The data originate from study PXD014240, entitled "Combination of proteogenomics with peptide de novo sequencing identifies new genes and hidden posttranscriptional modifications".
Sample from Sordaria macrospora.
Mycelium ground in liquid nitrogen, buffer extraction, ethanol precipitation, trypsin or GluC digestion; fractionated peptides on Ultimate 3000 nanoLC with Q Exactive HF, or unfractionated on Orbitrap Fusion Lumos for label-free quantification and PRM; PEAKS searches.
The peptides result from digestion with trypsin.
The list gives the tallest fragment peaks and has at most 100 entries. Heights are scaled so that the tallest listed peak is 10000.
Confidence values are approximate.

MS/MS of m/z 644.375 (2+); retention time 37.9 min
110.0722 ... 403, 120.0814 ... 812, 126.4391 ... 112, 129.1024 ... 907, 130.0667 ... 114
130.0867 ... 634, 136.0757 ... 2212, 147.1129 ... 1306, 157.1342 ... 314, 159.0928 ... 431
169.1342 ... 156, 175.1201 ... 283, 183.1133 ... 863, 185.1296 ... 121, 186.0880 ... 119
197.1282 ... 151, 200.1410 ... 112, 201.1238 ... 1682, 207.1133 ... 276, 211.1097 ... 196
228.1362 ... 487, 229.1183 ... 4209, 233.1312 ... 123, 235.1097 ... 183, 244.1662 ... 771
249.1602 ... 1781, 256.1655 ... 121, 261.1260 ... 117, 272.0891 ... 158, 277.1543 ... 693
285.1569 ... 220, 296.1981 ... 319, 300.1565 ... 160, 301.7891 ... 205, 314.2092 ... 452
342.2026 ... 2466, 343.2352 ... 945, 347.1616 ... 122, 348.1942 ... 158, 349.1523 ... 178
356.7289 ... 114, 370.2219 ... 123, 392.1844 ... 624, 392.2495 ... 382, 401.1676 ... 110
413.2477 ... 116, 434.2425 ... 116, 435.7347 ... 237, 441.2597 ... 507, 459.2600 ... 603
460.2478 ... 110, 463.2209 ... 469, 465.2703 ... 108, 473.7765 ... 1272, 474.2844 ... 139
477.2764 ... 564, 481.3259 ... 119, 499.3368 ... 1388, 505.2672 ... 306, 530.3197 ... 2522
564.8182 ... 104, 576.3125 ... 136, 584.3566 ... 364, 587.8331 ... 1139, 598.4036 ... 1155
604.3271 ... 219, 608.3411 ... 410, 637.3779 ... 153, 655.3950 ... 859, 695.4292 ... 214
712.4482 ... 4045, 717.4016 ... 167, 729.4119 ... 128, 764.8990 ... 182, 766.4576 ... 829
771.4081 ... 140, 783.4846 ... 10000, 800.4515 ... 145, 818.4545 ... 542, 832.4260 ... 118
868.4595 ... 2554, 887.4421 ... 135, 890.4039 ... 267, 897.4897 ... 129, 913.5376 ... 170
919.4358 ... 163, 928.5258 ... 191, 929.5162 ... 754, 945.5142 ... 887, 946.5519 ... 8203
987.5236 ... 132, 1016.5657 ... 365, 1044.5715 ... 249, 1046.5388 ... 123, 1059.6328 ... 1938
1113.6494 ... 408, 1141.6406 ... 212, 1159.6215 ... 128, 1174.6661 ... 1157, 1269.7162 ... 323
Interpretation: LDLYANVRPVK
Posterior probability: 99%
Mods: none
Formula: C59H98N16O16
Intensity explained: 77%
Bond coverage: 9 of 10
Species: Sordaria macrospora
Measured neutral mass: 1286.735 Da
Order not fixed by the main ion series: P9-V10
Fragment assignments: 129.1024 is y1-H2O; 130.0867 is y1-NH3; 136.0757 is imm Y; 147.1129 is y1; 169.1342 is internal PV-CO; 186.0880 is internal AN; 197.1282 is internal PV; 201.1238 is a2; 207.1133 is internal YA-CO; 211.1097 is b2-H2O; 229.1183 is b2; 235.1097 is internal YA; 249.1602 is internal LY-CO; 277.1543 is internal LY; 285.1569 is internal ANV; 314.2092 is a3; 342.2026 is b3; 343.2352 is y3; 348.1942 is internal LYA; 349.1523 is internal YAN; 356.7289 is y6²⁺; 370.2219 is internal NVR; 392.1844 is internal DLY; 392.2495 is y7²⁺; 441.2597 is internal ANVR; 463.2209 is internal DLYA; 465.2703 is y8-NH3²⁺; 473.7765 is y8²⁺; 481.3259 is y4-H2O; 499.3368 is y4; 505.2672 is b4; 530.3197 is y9²⁺; 587.8331 is y10²⁺; 598.4036 is y5; 712.4482 is y6; 766.4576 is y7-NH3; 771.4081 is b7-H2O; 783.4846 is y7; 929.5162 is y8-NH3; 945.5142 is b8; 946.5519 is y8; 1059.6328 is y9; 1113.6494 is a10; 1141.6406 is b10; 1174.6661 is y10